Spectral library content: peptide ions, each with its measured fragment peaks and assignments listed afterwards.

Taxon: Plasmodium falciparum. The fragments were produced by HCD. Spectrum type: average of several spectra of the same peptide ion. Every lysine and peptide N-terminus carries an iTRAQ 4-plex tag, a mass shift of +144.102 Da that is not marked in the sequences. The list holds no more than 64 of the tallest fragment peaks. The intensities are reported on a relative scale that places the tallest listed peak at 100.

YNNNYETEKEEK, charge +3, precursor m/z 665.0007
110.0707=9; 136.0758=18 (imm(Y)); 145.1084=14 (whole tag); 148.9050=13; 148.9252=12
148.9318=8; 175.1184=8; 291.2149=59 (y1); 312.9643=6; 330.9754=9
332.7336=35; 356.6597=8; 357.9773=7; 358.9709=17; 376.9809=8
390.2464=7; 392.2618=9; 395.2032=9; 402.2462=20 (y2-H2O); 406.2413=10
411.2525=20 (y4 2+); 419.2367=6; 420.2592=14 (y2); 428.7314=9; 445.7607=10
454.7682=19; 471.6195=9; 510.2313=11; 512.2834=12; 515.3051=7
520.3569=6; 521.2687=6; 526.2982=28 (y6 2+); 530.2690=29; 531.2837=8 (y3-H2O)
536.2569=7 (b3); 547.3409=7; 549.3022=12 (y3); 557.3556=7; 557.6896=10
563.4102=7; 575.2532=10; 580.2834=27; 593.8137=50; 623.8322=7
634.3489=6; 642.8386=9; 643.3465=100; 650.3026=17 (b4); 655.8368=14
656.3366=77; 658.6520=12; 658.9974=19 (prec-H2O 3+); 659.3258=56 (prec-NH3 3+); 672.3471=9 (y8 2+)
709.3270=10; 712.3186=7; 786.3901=6 (y10 2+); 787.3722=7 (b10 2+); 813.3616=8 (b5)
821.4972=8 (y4); 843.4130=11 (y11 2+); 916.4361=13; 924.9482=33
Conf.: 0.99

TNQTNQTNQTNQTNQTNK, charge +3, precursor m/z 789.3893
101.0713=2 (imm(Q)); 110.0715=6; 129.1024=5; 132.0770=2; 133.0612=1
136.0623=100; 145.1091=7 (whole tag); 147.1132=1; 152.0572=28; 184.0720=3
198.0885=2; 212.0671=3; 212.1045=2; 216.0985=4; 226.0832=5
229.0939=5; 230.0774=3; 230.1138=3; 243.1095=3; 291.2157=12 (y1)
306.0498=8; 309.0850=2; 312.0505=21; 327.1316=5; 330.0609=33
348.0716=22; 405.2599=12 (y2); 462.9502=2; 463.9471=15; 481.9580=9
506.3062=11 (y3); 540.9030=2; 589.3083=3 (b4); 634.3696=3 (y4); 703.3516=11 (b5)
748.4097=8 (y5); 832.4165=6 (y13 2+); 849.4597=11 (y6); 1047.4913=2; 1091.5586=2 (y8)
1092.5577=3 (y8 iso1); 1175.5646=2; 1192.5990=3 (y9)
Conf.: 0.99